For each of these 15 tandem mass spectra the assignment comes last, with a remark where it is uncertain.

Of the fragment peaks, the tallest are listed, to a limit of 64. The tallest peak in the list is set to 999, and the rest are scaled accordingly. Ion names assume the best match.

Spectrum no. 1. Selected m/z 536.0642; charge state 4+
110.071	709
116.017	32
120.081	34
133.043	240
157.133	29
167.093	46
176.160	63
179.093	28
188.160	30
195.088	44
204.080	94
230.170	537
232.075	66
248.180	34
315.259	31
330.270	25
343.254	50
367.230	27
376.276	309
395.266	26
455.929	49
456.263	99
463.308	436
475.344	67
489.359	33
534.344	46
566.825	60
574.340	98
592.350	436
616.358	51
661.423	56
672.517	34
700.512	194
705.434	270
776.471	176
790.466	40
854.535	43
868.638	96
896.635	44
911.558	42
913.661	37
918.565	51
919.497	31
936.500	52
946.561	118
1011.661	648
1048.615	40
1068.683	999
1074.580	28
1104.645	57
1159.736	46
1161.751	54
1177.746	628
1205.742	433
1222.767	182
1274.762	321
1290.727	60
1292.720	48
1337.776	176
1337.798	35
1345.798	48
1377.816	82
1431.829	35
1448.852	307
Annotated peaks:
imm. H 110.071
imm. C(cam) 133.043
int. GH-CO 167.093
int. GH 195.088
int. C[Carbamidomethyl]A-CO 204.080
whole tag 230.170
int. C[Carbamidomethyl]A 232.075
a1 315.259
b1 343.254
y1 376.276
b8+++ 455.929
y2 463.308
y3-H2O 574.340
y3 592.350
a2 672.517
b2 700.512
y4 705.434
y5 776.471
a4 868.638
b4 896.635
y6 936.500
b5 1011.661
b6 1068.683
a7 1177.746
b7 1205.742
Proposed sequence: [TMT6plex]-LK[TMT6plex]PVDGHC[Carbamidomethyl]ALESK[TMT6plex]
ID confidence: 0.99

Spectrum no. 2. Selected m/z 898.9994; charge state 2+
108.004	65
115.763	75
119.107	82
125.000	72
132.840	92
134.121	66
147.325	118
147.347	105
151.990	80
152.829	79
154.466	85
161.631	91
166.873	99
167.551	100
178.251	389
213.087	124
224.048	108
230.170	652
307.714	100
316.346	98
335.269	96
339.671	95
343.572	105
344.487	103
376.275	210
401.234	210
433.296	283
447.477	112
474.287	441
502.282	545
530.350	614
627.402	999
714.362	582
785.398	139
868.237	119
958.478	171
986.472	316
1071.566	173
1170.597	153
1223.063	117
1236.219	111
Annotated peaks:
int. PD 213.087
whole tag 230.170
y1 376.275
b3 401.234
y2 433.296
a4 474.287
b4 502.282
y3 530.350
y4 627.402
b6 714.362
b7 785.398
a9 958.478
b9 986.472
b11 1170.597
Proposed sequence: [TMT6plex]-GGGTPDANSLAPPGK[TMT6plex]
ID confidence: 0.99

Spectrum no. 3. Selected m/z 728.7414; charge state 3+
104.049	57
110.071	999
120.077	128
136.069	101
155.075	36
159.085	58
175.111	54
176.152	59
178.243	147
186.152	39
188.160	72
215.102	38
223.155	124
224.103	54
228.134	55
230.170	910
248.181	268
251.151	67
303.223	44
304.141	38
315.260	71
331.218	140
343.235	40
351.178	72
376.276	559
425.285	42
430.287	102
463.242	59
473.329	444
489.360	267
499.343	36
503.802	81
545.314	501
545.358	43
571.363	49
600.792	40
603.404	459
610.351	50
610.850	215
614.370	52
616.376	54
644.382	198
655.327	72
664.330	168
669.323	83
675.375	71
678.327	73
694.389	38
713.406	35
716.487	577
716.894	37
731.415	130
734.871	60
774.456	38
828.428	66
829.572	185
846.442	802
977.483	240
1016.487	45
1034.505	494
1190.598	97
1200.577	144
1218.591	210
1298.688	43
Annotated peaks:
imm. H 110.071
int. VD 215.102
int. HI-CO 223.155
int. IN 228.134
whole tag 230.170
int. HI 251.151
a1 303.223
b1 331.218
y1 376.276
b2 430.287
y2 489.360
b3 545.314
y3 603.404
b4 644.382
b11-H2O++ 669.323
b11++ 678.327
b5-H2O 713.406
y4 716.487
b5 731.415
b12++ 734.871
b6-H2O 828.428
y5 829.572
b6 846.442
b7 977.483
b8-H2O 1016.487
b8 1034.505
a10 1190.598
b10-H2O 1200.577
b10 1218.591
Proposed sequence: [TMT6plex]-TVDVSDMGPSHIINIK[TMT6plex]
ID confidence: 0.99

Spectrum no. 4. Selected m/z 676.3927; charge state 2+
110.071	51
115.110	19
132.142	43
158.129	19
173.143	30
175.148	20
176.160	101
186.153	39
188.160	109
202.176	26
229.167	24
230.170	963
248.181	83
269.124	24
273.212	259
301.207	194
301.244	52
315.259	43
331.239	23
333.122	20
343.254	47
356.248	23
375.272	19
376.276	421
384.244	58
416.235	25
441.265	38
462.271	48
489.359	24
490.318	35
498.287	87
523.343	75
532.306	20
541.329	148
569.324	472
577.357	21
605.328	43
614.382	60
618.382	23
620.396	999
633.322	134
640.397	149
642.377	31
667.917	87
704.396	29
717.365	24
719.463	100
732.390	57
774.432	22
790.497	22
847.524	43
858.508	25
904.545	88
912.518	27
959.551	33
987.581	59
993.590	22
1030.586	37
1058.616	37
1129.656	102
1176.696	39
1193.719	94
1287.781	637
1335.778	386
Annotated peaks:
whole tag 230.170
a1 273.212
b1 301.207
int. M[Oxidation]GGA 333.122
y1 376.276
b2-CH4SO 384.244
b3-CH4SO 441.265
b4-CH4SO 498.287
y2 523.343
b5-CH4SO 569.324
a5 605.328
y3 620.396
b5 633.322
a6 704.396
y4 719.463
b6 732.390
y5 790.497
y6 847.524
y7 904.545
b8-CH4SO 912.518
y8-CH4SO 987.581
Proposed sequence: [TMT6plex]-AM[Oxidation]GGAVPFK[TMT6plex]
ID confidence: 0.99

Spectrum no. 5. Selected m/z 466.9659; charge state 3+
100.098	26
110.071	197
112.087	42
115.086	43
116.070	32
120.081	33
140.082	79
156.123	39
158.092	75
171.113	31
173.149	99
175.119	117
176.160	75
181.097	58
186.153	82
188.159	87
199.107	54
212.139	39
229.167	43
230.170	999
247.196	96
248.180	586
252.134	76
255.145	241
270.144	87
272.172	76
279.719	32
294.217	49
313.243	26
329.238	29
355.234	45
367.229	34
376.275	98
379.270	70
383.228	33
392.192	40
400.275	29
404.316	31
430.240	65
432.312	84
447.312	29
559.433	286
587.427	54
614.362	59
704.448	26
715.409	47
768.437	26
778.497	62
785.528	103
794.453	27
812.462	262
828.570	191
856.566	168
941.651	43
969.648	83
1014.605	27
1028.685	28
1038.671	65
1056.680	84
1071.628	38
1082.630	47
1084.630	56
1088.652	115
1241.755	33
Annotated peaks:
imm. R-NH3 112.087
y1-NH3 158.092
y1 175.119
whole tag 230.170
int. PTA-H2O 252.134
y2-NH3 255.145
int. PTA 270.144
y2 272.172
b1++ 294.217
int. PTAL 383.228
y4 430.240
a1 559.433
b1 587.427
y6 614.362
y7 715.409
b3 785.528
y8-H2O 794.453
y8 812.462
a4 828.570
b4 856.566
a5 941.651
b5 969.648
a6 1028.685
b6-H2O 1038.671
b6 1056.680
Proposed sequence: [TMT6plex]-K[TMT6plex]PTALSAPR
ID confidence: 0.99

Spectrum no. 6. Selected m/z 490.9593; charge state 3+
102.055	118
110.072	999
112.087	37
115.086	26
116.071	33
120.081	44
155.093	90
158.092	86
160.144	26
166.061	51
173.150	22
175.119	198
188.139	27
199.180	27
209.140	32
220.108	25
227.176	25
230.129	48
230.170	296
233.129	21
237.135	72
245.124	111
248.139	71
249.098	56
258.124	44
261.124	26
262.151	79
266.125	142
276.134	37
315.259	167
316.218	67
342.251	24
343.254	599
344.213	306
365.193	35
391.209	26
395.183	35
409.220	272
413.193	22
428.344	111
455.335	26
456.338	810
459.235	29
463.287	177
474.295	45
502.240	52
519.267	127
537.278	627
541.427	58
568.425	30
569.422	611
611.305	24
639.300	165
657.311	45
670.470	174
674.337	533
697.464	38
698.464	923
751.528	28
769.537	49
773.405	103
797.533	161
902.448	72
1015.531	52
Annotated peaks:
imm. E 102.055
imm. H 110.072
imm. R-NH3 112.087
imm. F 120.081
y1-NH3 158.092
y1 175.119
int. IL-CO 199.180
int. VH-CO 209.140
int. IL 227.176
whole tag 230.170
int. VH 237.135
y2-NH3 245.124
int. QF-CO 248.139
y2 262.151
int. HQ 266.125
int. QF 276.134
a1 315.259
b1 343.254
int. VHQ 365.193
y3-H2O 391.209
y3 409.220
int. HQF 413.193
a2 428.344
b2 456.338
y4-H2O 519.267
y4 537.278
a3 541.427
b3 569.422
y5-NH3 657.311
a4 670.470
y5 674.337
b4 698.464
a5 769.537
y6 773.405
b5 797.533
y7 902.448
y8 1015.531
Proposed sequence: [TMT6plex]-LILEVHQFSR
ID confidence: 0.99

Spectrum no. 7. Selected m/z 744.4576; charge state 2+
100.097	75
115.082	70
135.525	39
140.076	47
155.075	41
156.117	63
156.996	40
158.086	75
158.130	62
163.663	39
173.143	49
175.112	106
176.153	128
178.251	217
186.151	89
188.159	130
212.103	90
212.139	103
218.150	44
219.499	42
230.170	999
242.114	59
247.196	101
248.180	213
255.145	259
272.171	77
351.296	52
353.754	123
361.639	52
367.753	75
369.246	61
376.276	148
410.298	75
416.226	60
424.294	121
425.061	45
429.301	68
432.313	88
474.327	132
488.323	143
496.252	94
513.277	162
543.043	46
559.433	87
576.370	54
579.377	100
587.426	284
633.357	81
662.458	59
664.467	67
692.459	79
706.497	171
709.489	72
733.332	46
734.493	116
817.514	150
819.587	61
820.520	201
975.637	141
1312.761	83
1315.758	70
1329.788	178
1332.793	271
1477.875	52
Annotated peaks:
whole tag 230.170
int. PGS 242.114
y2-NH3 255.145
y2 272.171
y4 416.226
b4++ 488.323
y5-NH3 496.252
y5 513.277
a1 559.433
b1 587.426
a2 706.497
b2 734.493
a3 819.587
b4 975.637
Proposed sequence: [TMT6plex]-K[TMT6plex]FLQPGSPR
ID confidence: 0.98

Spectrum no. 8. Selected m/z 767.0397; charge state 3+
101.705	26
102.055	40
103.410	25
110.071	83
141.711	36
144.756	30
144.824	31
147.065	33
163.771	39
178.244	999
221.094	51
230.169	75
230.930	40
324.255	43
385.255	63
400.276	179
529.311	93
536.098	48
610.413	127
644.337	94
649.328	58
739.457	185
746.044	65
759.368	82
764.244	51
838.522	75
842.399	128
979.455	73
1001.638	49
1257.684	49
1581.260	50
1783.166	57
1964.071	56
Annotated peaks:
imm. E 102.055
imm. H 110.071
whole tag 230.169
y3 385.255
b2 400.276
y5 529.311
b4 610.413
y6 644.337
b5 739.457
y7 759.368
b6 838.522
y8-CH4SO 842.399
y9-CH4SO 979.455
Proposed sequence: [TMT6plex]-GLPLEVSSEDHM[Oxidation]DDGSPIR
ID confidence: 0.90

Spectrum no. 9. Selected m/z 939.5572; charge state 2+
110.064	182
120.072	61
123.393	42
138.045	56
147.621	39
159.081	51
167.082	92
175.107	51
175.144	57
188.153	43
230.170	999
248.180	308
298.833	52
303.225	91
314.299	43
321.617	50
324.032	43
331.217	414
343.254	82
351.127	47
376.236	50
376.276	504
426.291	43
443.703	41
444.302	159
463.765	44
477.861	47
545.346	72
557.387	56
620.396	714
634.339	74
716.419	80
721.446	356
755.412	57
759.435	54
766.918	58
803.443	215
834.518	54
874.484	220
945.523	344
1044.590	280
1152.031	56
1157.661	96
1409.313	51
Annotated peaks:
whole tag 230.170
a1 303.225
b1 331.217
y1 376.276
b2-H2O 426.291
b2 444.302
b3 545.346
y3 620.396
b5 716.419
y4 721.446
b6 803.443
y5 834.518
b7 874.484
b8 945.523
b9 1044.590
b10 1157.661
Proposed sequence: [TMT6plex]-TITGNSAAVITPFK[TMT6plex]
ID confidence: 0.99

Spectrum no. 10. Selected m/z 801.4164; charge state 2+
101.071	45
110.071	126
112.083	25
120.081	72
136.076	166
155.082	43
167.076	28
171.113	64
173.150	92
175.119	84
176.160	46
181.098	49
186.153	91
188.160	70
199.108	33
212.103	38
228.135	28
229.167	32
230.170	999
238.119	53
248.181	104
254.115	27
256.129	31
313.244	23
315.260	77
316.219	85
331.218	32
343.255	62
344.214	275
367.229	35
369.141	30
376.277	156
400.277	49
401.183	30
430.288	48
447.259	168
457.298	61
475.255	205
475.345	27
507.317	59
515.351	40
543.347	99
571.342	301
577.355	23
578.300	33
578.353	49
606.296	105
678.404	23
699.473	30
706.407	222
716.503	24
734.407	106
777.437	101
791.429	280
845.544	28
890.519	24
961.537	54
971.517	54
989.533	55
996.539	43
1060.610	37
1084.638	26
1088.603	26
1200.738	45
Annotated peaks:
imm. F 120.081
whole tag 230.170
a1 316.219
b1 344.214
y1 376.277
a2 447.259
b2 475.255
y2 507.317
a3 578.300
y3 578.353
b3 606.296
y7 996.539
Proposed sequence: [TMT6plex]-NMMPSSFAMK[TMT6plex]
ID confidence: 0.99

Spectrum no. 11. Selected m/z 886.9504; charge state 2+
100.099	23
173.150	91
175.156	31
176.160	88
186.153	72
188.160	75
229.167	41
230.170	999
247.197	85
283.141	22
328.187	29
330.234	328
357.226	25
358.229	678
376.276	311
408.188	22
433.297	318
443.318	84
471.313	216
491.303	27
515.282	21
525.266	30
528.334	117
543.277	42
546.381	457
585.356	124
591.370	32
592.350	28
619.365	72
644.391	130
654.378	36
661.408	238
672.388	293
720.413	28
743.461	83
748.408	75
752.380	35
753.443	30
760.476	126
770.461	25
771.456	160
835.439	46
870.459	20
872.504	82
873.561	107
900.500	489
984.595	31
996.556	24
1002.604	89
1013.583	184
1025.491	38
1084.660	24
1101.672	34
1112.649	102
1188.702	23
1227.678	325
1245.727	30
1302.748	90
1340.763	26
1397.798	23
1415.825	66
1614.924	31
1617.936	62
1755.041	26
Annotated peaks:
whole tag 230.170
y1 376.276
y2 491.303
a3 591.370
y3 592.350
b3 619.365
a4 720.413
b4 748.408
y4 752.380
b5 835.439
y6 1025.491
Proposed sequence: [TMT6plex]-ELFESWC[Carbamidomethyl]TDK[TMT6plex]
ID confidence: 0.90

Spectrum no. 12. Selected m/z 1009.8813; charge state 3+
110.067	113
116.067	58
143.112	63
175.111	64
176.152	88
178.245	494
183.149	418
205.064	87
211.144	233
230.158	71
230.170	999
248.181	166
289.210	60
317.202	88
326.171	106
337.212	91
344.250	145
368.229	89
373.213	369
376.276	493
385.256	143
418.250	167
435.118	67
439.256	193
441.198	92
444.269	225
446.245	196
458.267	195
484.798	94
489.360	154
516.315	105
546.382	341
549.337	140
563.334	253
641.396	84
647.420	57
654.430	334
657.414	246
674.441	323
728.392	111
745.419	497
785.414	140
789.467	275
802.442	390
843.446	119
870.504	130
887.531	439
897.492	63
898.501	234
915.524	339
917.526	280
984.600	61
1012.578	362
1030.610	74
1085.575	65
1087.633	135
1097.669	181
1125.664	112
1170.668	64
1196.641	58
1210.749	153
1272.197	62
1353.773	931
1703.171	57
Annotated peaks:
int. IP-CO 183.149
int. M[Oxidation]G 205.064
int. IP 211.144
whole tag 230.170
int. LDP 326.171
b4++ 373.213
y1 376.276
int. DDM[Oxidation]G 435.118
int. PLLD 439.256
int. DPID 441.198
b6++ 458.267
y2 489.360
b2-NH3 516.315
y3 546.382
b8++ 563.334
y4-NH3 657.414
y4 674.441
b4-NH3 728.392
b4 745.419
b5-NH3 785.414
y5 789.467
b5 802.442
a6 887.531
b14++ 897.492
b6-NH3 898.501
b6 915.524
y6 917.526
b7 1012.578
y7 1030.610
y8 1087.633
a8 1097.669
b8 1125.664
y9-CH4SO 1170.668
b10 1353.773
Proposed sequence: [TMT6plex]-RFPDGIPLLDPIDDM[Oxidation]GIQDQGLK[TMT6plex]
ID confidence: 0.99

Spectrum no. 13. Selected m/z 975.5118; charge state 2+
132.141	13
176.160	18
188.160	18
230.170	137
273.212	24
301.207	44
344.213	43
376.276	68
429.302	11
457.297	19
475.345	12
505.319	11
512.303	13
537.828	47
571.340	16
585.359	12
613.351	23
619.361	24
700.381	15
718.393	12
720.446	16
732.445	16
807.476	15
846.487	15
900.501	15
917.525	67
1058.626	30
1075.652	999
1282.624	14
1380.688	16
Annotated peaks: none made
Proposed sequence: no peptide assigned

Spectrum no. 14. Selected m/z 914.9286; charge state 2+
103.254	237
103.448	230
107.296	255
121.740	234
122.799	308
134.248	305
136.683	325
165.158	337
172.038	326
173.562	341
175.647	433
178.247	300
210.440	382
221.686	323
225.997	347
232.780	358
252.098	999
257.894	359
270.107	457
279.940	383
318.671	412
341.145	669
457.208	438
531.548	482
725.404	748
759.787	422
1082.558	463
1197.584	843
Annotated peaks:
y6 725.404
y9 1082.558
y10 1197.584
Proposed sequence: [Acetyl]-ASC[Carbamidomethyl]ASIDIEDATQHLR
ID confidence: 0.60
Other candidates: none of these 0.40

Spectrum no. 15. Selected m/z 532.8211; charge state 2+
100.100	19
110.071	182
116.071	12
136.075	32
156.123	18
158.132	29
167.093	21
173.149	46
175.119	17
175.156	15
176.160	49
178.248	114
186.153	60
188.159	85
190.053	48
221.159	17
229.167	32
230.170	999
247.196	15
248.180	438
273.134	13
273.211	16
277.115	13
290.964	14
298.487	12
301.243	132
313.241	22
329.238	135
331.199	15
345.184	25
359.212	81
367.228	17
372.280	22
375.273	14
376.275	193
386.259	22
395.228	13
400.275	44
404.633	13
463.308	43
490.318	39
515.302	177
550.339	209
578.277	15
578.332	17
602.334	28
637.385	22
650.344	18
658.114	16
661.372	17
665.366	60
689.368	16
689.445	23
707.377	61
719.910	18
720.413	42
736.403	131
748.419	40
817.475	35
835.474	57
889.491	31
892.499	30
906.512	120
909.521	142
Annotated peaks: none made
Proposed sequence: no confident match

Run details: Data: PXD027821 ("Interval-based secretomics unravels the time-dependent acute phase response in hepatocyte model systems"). Origin (species): Homo sapiens. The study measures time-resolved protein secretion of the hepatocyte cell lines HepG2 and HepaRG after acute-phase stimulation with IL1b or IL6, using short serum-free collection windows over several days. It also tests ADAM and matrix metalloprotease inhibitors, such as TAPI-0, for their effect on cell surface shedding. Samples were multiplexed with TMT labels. Peptides were produced with trypsin as the protease. Which instrument? Q Exactive.